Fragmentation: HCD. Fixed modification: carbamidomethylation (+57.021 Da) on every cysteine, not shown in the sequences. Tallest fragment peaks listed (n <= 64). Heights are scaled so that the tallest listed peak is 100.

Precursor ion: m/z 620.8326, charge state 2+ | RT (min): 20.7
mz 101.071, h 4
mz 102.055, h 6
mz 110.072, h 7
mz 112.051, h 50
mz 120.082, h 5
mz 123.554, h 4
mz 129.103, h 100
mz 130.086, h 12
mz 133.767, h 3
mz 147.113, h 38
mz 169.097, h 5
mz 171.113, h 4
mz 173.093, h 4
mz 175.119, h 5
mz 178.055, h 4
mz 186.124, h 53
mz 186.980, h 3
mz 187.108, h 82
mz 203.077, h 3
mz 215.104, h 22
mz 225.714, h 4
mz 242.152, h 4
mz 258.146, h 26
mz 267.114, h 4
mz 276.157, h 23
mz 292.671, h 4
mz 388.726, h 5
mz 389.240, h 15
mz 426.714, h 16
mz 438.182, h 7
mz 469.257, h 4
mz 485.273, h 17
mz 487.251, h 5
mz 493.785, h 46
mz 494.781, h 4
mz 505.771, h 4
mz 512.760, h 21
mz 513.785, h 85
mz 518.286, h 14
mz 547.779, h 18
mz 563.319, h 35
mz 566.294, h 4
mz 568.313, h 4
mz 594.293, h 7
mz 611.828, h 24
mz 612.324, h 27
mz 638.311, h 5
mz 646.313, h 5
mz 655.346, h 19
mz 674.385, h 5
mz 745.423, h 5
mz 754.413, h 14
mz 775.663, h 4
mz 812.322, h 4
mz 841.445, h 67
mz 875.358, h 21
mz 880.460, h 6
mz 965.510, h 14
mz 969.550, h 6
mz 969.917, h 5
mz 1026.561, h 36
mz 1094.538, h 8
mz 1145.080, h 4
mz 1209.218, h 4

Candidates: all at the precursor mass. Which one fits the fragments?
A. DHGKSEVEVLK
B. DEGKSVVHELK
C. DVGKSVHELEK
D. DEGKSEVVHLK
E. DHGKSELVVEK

C

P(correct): 0.99
What each peak is:
m/z 102.055: E immonium
m/z 110.072: H immonium
m/z 129.103: y1-H2O
m/z 130.086: y1-NH3
m/z 147.113: y1
m/z 186.124: internal-GK
m/z 187.108: a2
m/z 215.104: b2
m/z 258.146: y2-H2O
m/z 276.157: y2
m/z 389.240: y3
m/z 426.714: b8 2+
m/z 485.273: y8 2+
m/z 487.251: b5
m/z 513.785: y9 2+
m/z 518.286: y4
m/z 547.779: b10 2+
m/z 563.319: y10 2+
m/z 568.313: b6-H2O
m/z 611.828: precursor-H2O 2+
m/z 612.324: precursor-NH3 2+
m/z 638.311: y5-NH3
m/z 655.346: y5
m/z 754.413: y6
m/z 841.445: y7
m/z 965.510: b9
m/z 1026.561: y9